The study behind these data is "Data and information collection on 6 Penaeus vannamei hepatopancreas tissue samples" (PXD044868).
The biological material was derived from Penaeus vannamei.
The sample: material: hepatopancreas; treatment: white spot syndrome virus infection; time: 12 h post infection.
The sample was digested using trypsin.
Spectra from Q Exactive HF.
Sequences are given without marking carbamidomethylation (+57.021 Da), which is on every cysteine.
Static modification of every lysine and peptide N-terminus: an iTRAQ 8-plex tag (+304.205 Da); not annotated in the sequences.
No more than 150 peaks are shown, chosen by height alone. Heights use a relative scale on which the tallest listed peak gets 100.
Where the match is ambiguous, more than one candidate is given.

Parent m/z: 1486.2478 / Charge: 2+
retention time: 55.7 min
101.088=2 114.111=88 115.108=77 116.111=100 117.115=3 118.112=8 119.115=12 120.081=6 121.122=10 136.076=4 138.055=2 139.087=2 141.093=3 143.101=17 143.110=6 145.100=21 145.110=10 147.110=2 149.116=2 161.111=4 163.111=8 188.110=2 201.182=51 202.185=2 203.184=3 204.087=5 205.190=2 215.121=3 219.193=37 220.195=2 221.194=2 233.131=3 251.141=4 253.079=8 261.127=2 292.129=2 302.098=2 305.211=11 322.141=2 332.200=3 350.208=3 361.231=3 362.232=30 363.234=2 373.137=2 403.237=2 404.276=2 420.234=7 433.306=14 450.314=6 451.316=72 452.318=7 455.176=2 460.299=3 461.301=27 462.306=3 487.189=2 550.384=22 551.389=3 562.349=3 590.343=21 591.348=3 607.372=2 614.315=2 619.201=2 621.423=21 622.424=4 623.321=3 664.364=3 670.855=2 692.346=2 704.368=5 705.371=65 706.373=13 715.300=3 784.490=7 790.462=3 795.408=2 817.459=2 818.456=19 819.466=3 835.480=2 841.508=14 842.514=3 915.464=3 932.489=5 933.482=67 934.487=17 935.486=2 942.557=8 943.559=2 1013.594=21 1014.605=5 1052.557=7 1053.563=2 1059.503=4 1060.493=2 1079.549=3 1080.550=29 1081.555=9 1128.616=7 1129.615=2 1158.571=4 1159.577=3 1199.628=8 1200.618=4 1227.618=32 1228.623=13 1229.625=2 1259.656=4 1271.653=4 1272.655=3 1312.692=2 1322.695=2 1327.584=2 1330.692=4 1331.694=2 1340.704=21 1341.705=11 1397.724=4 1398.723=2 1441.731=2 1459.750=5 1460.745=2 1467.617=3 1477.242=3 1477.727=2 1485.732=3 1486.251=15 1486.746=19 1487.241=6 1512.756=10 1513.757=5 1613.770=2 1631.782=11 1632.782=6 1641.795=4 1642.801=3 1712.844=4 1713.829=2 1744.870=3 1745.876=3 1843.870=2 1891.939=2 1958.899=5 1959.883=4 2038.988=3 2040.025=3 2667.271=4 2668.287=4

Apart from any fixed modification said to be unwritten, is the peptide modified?
No, there is none to report.

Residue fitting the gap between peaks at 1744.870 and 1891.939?
Difference 147.069, in line with phenylalanine (F) (residue mass 147.068).

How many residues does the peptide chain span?
It contains 22 residues.

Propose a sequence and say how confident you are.
GVEDLDFFIGDEAMDATGYAVK
Probability: 0.99

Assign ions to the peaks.
reporter ion at 114.111 | reporter ion at 115.108 | reporter ion at 116.111 | reporter ion at 117.115 | reporter ion at 118.112 | reporter ion at 119.115 | reporter ion at 121.122 | imm Y at 136.076 | int GYA at 292.129 | int GDE at 302.098 | cleaved tag at 305.211 | int TGY at 322.141 | b1 at 362.232 | b1 13C at 363.234 | int GDEA at 373.137 | a2 at 433.306 | y1 at 451.316 | y1 13C at 452.318 | b2 at 461.301 | b2 13C at 462.306 | y2 at 550.384 | y2 13C at 551.389 | a3 at 562.349 | b3 at 590.343 | b3 13C at 591.348 | y3 at 621.423 | y3 13C at 622.424 | b4 at 705.371 | b4 13C at 706.373 | y4 at 784.490 | a5 at 790.462 | b5 at 818.456 | b5 13C at 819.466 | y5 at 841.508 | y5 13C at 842.514 | b6-18 at 915.464 | b6 at 933.482 | b6 13C at 934.487 | b6 13C2 at 935.486 | y6 at 942.557 | y6 13C at 943.559 | y7 at 1013.594 | y7 13C at 1014.605 | a7 at 1052.557 | a7 13C at 1053.563 | b7 at 1080.550 | b7 13C at 1081.555 | y8 at 1128.616 | y8 13C at 1129.615 | a8 at 1199.628 | b8 at 1227.618 | b8 13C at 1228.623 | b8 13C2 at 1229.625 | y9 at 1259.656 | y10-18 at 1312.692 | b9-18 at 1322.695 | y10 at 1330.692 | y10 13C at 1331.694 | b9 at 1340.704 | b9 13C at 1341.705 | b10 at 1397.724 | b10 13C at 1398.723 | y11-18 at 1441.731 | y11 at 1459.750 | y11 13C at 1460.745 | p-18^2 at 1477.242 | p^2 at 1486.251 | p^2 13C at 1486.746 | p^2 13C2 at 1487.241 | b11 at 1512.756 | b11 13C at 1513.757 | y13-18 at 1613.770 | y13 at 1631.782 | y13 13C at 1632.782 | b12 at 1641.795 | b12 13C at 1642.801 | b13 at 1712.844 | y14 at 1744.870 | y14 13C at 1745.876 | b14 at 1843.870 | y15 at 1891.939 | b15 at 1958.899 | y16 at 2038.988

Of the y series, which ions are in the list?
y1, y2, y3, y4, y5, y6, y7, y8, y9, y10, y11, y13, y14, y15 and y16.

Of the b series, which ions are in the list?
b1, b2, b3, b4, b5, b6, b7, b8, b9, b10, b11, b12, b13, b14 and b15.